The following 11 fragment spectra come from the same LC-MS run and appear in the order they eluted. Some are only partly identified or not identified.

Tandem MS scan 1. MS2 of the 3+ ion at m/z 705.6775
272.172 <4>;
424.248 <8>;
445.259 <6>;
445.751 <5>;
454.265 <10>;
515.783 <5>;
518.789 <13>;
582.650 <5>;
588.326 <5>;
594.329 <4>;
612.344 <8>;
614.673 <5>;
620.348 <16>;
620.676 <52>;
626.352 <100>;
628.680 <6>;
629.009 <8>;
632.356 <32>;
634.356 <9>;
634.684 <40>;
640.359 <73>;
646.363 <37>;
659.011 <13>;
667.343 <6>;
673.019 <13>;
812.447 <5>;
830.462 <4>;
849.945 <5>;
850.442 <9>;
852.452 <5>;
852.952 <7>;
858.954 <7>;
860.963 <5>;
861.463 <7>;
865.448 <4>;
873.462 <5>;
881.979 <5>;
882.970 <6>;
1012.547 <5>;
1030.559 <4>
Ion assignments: 272.172 (y2); 454.265 (y7++); 445.259 (y7-H2O++); 445.751 (y7-NH3++); 673.019 (prec-H3PO4+++)
Proposed peptides:
1. (tmtpro)-GRS(ph)VEQS(ph)PPRERPR - 0.60

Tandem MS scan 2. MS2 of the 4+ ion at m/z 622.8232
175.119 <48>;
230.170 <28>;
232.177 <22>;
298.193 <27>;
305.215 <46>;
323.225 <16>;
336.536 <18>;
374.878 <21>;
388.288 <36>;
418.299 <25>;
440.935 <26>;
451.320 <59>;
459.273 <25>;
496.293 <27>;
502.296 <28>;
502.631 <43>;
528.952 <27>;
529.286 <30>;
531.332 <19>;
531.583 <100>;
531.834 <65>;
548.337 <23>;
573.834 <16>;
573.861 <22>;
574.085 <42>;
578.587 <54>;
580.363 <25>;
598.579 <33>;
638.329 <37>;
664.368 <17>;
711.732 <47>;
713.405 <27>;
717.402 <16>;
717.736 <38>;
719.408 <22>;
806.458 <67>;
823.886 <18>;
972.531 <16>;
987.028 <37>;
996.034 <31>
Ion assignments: 451.320 (y1); 580.363 (y2); 806.458 (y4); 548.337 (b5++); 972.531 (y6-H3PO4); 305.215 (intact tag)
Proposed peptides:
1. (tmtpro)-GEATK(tmtpro)RS(ph)PS(ph)PEEK(tmtpro) - 0.85
Cleavages seen: 4 of 12

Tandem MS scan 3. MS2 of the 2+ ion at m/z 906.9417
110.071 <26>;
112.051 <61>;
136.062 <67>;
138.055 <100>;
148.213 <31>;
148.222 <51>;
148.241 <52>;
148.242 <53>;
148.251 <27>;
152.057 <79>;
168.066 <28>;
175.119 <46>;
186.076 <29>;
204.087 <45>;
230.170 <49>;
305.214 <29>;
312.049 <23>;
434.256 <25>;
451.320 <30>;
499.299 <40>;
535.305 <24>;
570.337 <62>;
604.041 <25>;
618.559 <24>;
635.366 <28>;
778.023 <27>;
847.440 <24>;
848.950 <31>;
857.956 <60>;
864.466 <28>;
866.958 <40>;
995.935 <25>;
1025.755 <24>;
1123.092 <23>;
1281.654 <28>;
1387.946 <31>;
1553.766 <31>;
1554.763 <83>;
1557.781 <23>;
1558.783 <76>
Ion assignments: 175.119 (y1); 499.299 (y4); 570.337 (y5); 434.256 (b1); 535.305 (b2); 864.466 (y8-H2O); 1281.654 (y12-H3PO4); 635.366 (a3); 857.956 (prec-H3PO4++); 305.214 (intact tag)
Proposed peptides:
1. (tmtpro)-ETQST(ph)PQSAPQVR - 0.40
2. (tmtpro)-ETQS(ph)TPQSAPQVR - 0.30
3. (tmtpro)-ETQSTPQS(ph)APQVR - 0.20
Positional isomers that this scan does not fully resolve.

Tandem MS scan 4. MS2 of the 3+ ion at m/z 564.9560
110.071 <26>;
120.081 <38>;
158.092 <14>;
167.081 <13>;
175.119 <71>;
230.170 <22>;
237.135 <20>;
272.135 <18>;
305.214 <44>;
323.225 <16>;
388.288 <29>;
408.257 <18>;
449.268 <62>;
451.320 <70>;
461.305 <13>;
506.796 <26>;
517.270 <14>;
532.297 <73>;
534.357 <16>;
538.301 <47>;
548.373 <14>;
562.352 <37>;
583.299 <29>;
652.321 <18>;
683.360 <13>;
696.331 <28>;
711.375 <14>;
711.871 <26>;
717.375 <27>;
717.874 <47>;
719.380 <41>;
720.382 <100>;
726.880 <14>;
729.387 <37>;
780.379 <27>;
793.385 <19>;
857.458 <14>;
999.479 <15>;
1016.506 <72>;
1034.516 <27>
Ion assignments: 175.119 (y1); 583.299 (y4); 449.268 (b2); 562.352 (b3); 408.257 (b5++); 158.092 (y1-NH3); 272.135 (y2-NH3); 652.321 (y5-H3PO4); 780.379 (y6-H3PO4); 517.270 (y8-H3PO4++); 506.796 (b7-H3PO4++); 534.357 (a3); 532.297 (prec-H3PO4+++); 120.081 (Imm-F); 305.214 (intact tag)
Proposed peptides:
1. (tmtpro)-GSIPRQS(ph)FFNR - 0.99
Cleavages seen: 5 of 10

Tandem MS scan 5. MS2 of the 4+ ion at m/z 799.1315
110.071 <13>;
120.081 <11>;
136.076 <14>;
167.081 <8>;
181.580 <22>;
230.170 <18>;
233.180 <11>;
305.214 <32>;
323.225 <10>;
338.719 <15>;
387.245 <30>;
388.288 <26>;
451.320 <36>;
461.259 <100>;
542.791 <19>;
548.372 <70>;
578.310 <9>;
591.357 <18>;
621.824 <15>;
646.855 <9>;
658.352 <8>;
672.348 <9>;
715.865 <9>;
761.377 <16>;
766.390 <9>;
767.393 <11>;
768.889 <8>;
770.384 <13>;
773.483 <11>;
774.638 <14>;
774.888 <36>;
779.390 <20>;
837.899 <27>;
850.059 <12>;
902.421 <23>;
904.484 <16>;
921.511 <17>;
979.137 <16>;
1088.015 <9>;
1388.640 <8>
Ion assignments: 451.320 (y1); 548.372 (y2); 921.511 (b5); 461.259 (b5++); 542.791 (b6++); 578.310 (b7++); 621.824 (b8++); 672.348 (b9++); 715.865 (b10++); 837.899 (b12++); 902.421 (b13++); 646.855 (y9-H3PO4++); 768.889 (y11-H3PO4++); 1088.015 (y17-H3PO4++); 591.357 (b2-NH3); 904.484 (b5-NH3); 774.638 (prec-H3PO4++++); 120.081 (Imm-F); 136.076 (Imm-Y); 305.214 (intact tag); 774.888 (prec-H3PO4++++ 13C)
Proposed peptides:
1. (tmtpro)-RFPTDYASTSEDEFGSNRNS(ph)PK(tmtpro) - 0.80
2. (tmtpro)-RFPTDYASTSEDEFGS(ph)NRNSPK(tmtpro) - 0.20
Positional isomers that this scan does not fully resolve.

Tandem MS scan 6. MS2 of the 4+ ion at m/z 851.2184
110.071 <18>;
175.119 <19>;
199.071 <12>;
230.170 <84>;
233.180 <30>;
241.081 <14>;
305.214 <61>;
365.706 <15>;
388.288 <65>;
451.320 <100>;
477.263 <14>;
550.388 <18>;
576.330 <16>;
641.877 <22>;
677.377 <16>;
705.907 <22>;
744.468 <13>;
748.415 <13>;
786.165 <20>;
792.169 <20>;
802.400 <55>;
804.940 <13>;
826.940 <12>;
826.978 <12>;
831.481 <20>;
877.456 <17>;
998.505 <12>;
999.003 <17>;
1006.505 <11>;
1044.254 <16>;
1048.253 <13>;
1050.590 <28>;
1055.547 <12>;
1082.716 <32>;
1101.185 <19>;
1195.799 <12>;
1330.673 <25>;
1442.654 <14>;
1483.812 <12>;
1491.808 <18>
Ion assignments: 451.320 (y1); 1082.716 (y4); 1195.799 (y5); 641.877 (b6++); 705.907 (b7++); 804.940 (b9-H3PO4++); 998.505 (b12-H3PO4++); 305.214 (intact tag); 999.003 (b12-H3PO4++ 13C)
Proposed peptides:
1. (tmtpro)-SLK(tmtpro)ESEQES(ph)EEEILAQK(tmtpro)K(tmtpro) - 0.90
Cleavages seen: 5 of 17

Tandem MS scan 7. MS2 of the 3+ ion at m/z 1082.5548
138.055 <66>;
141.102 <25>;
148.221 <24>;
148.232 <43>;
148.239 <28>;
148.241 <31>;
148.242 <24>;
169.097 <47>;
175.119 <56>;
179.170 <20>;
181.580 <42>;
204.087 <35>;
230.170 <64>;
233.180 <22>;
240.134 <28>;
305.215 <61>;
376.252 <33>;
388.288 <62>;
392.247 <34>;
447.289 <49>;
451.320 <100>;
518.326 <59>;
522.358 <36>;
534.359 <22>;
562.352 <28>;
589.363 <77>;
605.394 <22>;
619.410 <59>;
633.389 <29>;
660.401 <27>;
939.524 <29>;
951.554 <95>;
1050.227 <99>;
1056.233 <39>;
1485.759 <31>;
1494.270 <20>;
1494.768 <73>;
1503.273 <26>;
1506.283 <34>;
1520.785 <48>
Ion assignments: 175.119 (y1); 951.554 (y5); 1520.785 (y10); 392.247 (b1); 562.352 (b3); 633.389 (b4); 534.359 (a3); 605.394 (a4); 305.215 (intact tag)
Proposed peptides:
1. (tmtpro)-SLGAWNLENLRS(ph)PEEVDK(tmtpro)ESQR - 0.90
Cleavages seen: 6 of 21

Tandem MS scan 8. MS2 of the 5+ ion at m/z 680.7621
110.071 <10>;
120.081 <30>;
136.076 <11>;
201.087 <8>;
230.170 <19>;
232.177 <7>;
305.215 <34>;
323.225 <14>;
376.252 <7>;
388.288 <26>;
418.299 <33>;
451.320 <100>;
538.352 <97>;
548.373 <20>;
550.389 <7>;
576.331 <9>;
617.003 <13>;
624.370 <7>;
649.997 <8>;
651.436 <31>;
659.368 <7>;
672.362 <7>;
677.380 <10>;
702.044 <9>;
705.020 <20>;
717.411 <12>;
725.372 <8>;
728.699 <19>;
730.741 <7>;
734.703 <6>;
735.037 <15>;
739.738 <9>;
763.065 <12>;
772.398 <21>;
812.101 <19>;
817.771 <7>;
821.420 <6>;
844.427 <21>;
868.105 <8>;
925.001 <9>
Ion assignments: 451.320 (y1); 538.352 (y2); 651.436 (y3); 418.299 (b1); 717.411 (b4); 734.703 (b14+++); 772.398 (b15+++); 821.420 (b16+++); 925.001 (b11-H3PO4++); 201.087 (int(AE)); 659.368 (int(K(tmtpro)ED-H2O)); 677.380 (int(K(tmtpro)ED)); 120.081 (Imm-F); 305.215 (intact tag); 735.037 (b14+++ 13C)
Proposed peptides:
1. (tmtpro)-LPSDTEK(tmtpro)EDRS(ph)PSAIFSAELSK(tmtpro) - 0.70
2. (tmtpro)-LPSDT(ph)EK(tmtpro)EDRSPSAIFSAELSK(tmtpro) - 0.10
Positional isomers that this scan does not fully resolve.

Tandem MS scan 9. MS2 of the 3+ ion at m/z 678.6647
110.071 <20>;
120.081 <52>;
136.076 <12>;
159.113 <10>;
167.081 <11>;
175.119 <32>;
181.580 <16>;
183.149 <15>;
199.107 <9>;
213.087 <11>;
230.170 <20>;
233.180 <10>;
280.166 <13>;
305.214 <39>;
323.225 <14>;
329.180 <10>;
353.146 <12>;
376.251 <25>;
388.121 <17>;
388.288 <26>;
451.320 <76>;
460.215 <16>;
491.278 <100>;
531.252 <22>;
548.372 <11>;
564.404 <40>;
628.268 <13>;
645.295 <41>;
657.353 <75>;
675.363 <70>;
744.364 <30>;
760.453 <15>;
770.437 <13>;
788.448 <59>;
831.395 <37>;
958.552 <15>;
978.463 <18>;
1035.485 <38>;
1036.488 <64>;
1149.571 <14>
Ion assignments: 175.119 (y1); 376.251 (b1); 491.278 (b2); 675.363 (b4); 788.448 (b5); 958.552 (b7); 460.215 (y4-H3PO4); 531.252 (y5-H3PO4); 645.295 (y6-H3PO4); 744.364 (y7-H3PO4); 831.395 (y8-H3PO4); 978.463 (y9-H3PO4); 1035.485 (y10-H3PO4); 657.353 (b4-H2O); 770.437 (b5-H2O); 760.453 (a5); 213.087 (int(DP)); 120.081 (Imm-F); 305.214 (intact tag)
Proposed peptides:
1. (tmtpro)-ADPSLLGFSVNASS(ph)ER - 0.60
2. (tmtpro)-ADPSLLGFSVNAS(ph)SER - 0.40
Positional isomers that this scan does not fully resolve.

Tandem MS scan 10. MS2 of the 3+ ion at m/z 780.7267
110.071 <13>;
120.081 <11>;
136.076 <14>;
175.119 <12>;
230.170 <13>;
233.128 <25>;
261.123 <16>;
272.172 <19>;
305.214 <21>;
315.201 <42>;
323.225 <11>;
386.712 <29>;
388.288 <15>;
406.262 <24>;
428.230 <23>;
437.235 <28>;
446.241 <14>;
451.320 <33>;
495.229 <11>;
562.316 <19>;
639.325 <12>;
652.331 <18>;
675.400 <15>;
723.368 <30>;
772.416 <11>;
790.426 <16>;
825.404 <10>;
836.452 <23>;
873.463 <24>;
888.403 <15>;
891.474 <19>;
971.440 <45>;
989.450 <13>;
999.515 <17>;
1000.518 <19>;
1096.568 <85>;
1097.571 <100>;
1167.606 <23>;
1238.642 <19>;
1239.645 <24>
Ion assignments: 175.119 (y1); 272.172 (y2); 652.331 (y5); 723.368 (y6); 836.452 (y7); 999.515 (y8); 1096.568 (y9); 1167.606 (y10); 1238.642 (y11); 406.262 (b1); 888.403 (b5); 989.450 (b6); 562.316 (b3-H3PO4); 675.400 (b4-H3PO4); 790.426 (b5-H3PO4); 891.474 (b6-H3PO4); 971.440 (b6-H2O); 233.128 (int(PY-CO)); 261.123 (int(PY)); 639.325 (int(PYLAGH)); 110.071 (Imm-H); 136.076 (Imm-Y); 305.214 (intact tag); 1000.518 (y8 13C); 1097.571 (y9 13C); 1239.645 (y11 13C)
Proposed peptides:
1. (tmtpro)-TSS(ph)LDTLAAPYLAGHWPR - 0.55
2. (tmtpro)-TS(ph)SLDTLAAPYLAGHWPR - 0.45
Positional isomers that this scan does not fully resolve.

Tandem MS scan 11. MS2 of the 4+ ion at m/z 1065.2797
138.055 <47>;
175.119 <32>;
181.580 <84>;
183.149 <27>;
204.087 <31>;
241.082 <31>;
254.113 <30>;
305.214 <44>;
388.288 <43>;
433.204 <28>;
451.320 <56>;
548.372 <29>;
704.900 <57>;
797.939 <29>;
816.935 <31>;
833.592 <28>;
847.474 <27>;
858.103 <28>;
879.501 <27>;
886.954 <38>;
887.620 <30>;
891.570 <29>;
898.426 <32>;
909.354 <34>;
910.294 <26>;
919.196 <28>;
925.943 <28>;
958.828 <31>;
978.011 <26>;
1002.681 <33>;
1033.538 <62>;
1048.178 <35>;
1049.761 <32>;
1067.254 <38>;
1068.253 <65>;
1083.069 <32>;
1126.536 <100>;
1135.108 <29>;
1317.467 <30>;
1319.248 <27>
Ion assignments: 175.119 (y1); 433.204 (y3); 704.900 (b7++); 797.939 (b8++); 847.474 (b9++); 1033.538 (b12++); 1083.069 (b13++); 1126.536 (y10-H3PO4); 305.214 (intact tag)
Proposed peptides:
1. (tmtpro)-AQEDDLK(tmtpro)WVEENVPSSVTDVALPALLDS(ph)DEER - 0.90
Cleavages seen: 7 of 31

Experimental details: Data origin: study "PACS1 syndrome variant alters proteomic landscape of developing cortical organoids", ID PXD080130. The sample was taken from Homo sapiens. The proteins had been digested by trypsin. MS instrument: Orbitrap Fusion Lumos | fragmentation: HCD.